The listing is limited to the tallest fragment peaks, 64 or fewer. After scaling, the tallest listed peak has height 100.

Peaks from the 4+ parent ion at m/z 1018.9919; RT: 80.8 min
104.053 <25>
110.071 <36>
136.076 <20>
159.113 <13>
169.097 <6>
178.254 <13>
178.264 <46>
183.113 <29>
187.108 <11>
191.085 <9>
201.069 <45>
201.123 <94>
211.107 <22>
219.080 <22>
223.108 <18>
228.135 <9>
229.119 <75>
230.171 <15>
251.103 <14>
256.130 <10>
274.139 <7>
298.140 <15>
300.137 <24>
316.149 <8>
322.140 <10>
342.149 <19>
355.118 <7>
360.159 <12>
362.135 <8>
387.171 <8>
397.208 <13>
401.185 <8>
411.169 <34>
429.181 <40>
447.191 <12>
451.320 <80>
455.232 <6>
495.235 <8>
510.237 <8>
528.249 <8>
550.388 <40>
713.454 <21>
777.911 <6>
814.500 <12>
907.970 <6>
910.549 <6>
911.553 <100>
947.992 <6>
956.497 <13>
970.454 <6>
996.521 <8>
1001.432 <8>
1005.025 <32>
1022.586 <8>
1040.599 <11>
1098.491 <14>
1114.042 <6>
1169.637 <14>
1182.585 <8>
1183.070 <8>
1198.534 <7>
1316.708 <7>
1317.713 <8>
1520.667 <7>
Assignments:
mz,ion
451.32,y1 +K[TMTpro]
550.39,y2 +V
713.45,y3 +Y
814.50,y4 +T
911.55,y5 +P
1040.60,y6 +E
1169.64,y7 +E
1316.71,y8 +F
777.91,y10^2+ +HT
907.97,y12^2+ +PY
956.50,y13^2+ +P
1005.03,y14^2+ +P
229.12,b2 +EV
360.16,b3 +M
447.19,b4 +S
1022.59,y6-H2O
211.11,b2-H2O
342.15,b3-H2O
429.18,b4-H2O
528.25,b5-H2O
201.12,a2
159.11,SV-CO internal
169.10,SV-H2O internal
187.11,SV internal
191.09,MS-CO internal
201.07,MS-H2O internal
219.08,MS internal
223.11,SY-CO internal
228.14,NL internal
251.10,SY internal
256.13,SVS-H2O internal
274.14,SVS internal
322.14,SYA internal
355.12,HGC[Carbamidomethyl] internal
455.23,PPPY internal
495.24,PPYH internal
104.05,immonium M
110.07,immonium H
136.08,immonium Y
1317.71,y8 M+1
Call: EVMSVSYASTNLEWLHGC[Carbamidomethyl]PPPYHTFEEPTYVK[TMTpro] (confidence 0.90)
Modified residues: carbamidomethylation on C18 and a TMTpro tag on K32
Molecular formula: C180[13C]7H271N41[15N]2O55S2
Cleavages seen: 15 of 31
Neutral mass: 4071.938 Da
Residues whose order the peaks leave open: E1-V2, V5-C18, P21-Y22, H23-T24

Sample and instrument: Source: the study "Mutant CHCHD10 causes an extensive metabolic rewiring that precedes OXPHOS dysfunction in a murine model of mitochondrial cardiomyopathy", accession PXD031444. The sample is from Mus musculus. Conditions of this sample: material: heart. Proteolytic enzyme: trypsin. These are HCD spectra acquired on Orbitrap Fusion Lumos.